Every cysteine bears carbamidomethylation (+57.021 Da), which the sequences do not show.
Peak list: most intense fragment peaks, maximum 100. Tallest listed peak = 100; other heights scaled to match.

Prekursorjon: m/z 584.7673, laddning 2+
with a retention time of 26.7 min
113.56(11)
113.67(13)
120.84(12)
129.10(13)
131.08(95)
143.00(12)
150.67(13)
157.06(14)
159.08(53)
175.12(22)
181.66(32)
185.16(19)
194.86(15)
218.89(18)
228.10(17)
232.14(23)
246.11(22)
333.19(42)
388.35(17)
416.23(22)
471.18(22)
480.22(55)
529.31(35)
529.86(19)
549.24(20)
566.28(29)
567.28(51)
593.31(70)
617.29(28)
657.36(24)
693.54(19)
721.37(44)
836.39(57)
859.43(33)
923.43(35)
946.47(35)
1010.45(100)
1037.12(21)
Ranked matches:
1. SASSDQLM(+15.99)TGR, high
Mods: oxidation on M8; Monoisotopic mass: 1167.5190 Da; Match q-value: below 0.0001; Taxon: Mycobacterium tuberculosis; Order taken from the database: S1-A2
Peak identities: 131.08 a2, 159.08 b2, 175.12 y1, 228.10 b3-H2O, 232.14 y2, 246.11 b3, 333.19 y3, 416.23 y4-CH4SO, 480.22 y4, 529.31 y5-CH4SO, 593.31 y5, 657.36 y6-CH4SO, 721.37 y6, 836.39 y7, 859.43 y8-CH4SO, 923.43 y8, 1010.45 y9

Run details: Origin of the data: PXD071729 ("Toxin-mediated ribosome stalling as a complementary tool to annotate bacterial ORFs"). Sample species: Mycobacterium tuberculosis H37Rv. Cultures induced with anhydrotetracycline 36 h, labelled with azidohomoalanine 12 h; newly synthesized proteins captured on alkyne click-chemistry resin, on-column trypsin digestion; label-free LC-MS/MS on Orbitrap Eclipse. Protease for the digest: trypsin. MS/MS acquired on Orbitrap Eclipse.